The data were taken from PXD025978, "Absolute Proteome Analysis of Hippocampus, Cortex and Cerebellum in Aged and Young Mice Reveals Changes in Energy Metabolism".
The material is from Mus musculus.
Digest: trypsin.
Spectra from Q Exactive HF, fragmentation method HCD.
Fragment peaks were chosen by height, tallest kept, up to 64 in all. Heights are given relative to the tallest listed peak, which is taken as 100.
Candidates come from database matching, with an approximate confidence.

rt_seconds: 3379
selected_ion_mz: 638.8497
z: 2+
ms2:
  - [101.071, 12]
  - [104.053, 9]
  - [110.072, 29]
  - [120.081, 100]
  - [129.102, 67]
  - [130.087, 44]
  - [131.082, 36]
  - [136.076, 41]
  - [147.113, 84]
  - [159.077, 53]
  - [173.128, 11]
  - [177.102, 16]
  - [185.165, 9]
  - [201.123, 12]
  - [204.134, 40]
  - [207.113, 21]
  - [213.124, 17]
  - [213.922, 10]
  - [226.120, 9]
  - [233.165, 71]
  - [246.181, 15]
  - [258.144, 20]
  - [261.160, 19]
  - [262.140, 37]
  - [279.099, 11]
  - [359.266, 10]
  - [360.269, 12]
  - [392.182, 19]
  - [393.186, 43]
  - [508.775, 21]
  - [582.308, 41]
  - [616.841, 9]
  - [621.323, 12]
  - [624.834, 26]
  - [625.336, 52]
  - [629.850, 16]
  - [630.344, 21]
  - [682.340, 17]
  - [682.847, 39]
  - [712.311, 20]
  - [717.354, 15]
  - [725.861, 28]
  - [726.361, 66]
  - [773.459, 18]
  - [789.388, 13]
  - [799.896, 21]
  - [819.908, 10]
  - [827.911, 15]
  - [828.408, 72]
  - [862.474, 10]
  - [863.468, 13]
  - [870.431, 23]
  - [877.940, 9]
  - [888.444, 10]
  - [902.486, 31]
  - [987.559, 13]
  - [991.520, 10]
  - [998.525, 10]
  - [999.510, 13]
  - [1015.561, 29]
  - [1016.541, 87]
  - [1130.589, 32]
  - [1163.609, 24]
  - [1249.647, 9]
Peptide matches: {"LFNEERLIDK": 0.99}
PTMs: none
Theoretical neutral mass: 1275.6823 Da
Precursor mass error: +2.0 ppm
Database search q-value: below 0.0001
Precursor neutral mass: 1275.685 Da
Order taken from the database: N3-E4, E5-R6
Matched peaks: [(147.113, "y(1)"), (262.140, "y(2)"), (773.459, "y(6)"), (1016.541, "y(8)"), (508.775, "y(8)²⁺"), (1163.609, "y(9)"), (582.308, "y(9)²⁺"), (261.160, "b(2)"), (789.388, "b(6)"), (1015.561, "b(8)"), (1130.589, "b(9)"), (129.102, "y(1)-H2O"), (130.087, "y(1)-NH3"), (999.510, "y(8)-NH3"), (998.525, "b(8)-NH3"), (233.165, "a(2)"), (987.559, "a(8)"), (629.850, "precursor-H2O²⁺"), (630.344, "precursor-NH3²⁺"), (120.081, "imm. F")]